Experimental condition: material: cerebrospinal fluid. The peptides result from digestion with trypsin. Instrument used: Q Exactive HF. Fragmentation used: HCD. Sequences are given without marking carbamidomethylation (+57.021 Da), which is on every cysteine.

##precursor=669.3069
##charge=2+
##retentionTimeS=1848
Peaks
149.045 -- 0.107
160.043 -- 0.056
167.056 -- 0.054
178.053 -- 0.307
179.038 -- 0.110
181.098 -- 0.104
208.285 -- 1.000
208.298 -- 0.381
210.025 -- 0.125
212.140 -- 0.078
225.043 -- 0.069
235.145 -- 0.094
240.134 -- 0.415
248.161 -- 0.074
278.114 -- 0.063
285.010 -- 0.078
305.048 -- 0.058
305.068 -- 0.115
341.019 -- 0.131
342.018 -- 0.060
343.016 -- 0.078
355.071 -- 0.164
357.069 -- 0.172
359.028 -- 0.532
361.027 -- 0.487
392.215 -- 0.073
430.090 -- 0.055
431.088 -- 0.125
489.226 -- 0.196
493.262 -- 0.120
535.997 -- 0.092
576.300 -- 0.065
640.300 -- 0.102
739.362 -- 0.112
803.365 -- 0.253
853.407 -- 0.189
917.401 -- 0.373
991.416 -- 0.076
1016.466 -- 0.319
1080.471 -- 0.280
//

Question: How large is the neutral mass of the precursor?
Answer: A neutral mass of 1336.599 Da follows from (m/z − 1.00728) × 2.

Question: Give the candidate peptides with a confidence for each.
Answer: GTVYNYM[Oxidation]TSGTK
Confidence: high, 99%

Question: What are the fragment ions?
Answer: 240.134 is b(3)-18, 917.401 is y(8), 1016.466 is y(9)-64, 1080.471 is y(9), 803.365 is y(7), 853.407 is y(8)-64, 493.262 is y(5), 739.362 is y(7)-64, 640.300 is y(6), 248.161 is y(2), 392.215 is y(4), 576.300 is y(6)-64

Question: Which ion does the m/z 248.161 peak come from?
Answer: m/z 248.161: y(2), the last 2 residues (TK), charge 1+.

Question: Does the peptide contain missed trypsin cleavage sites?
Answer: None.

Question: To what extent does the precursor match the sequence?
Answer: The theoretical value, m/z 669.3057, yields a relative error of +1.7 ppm.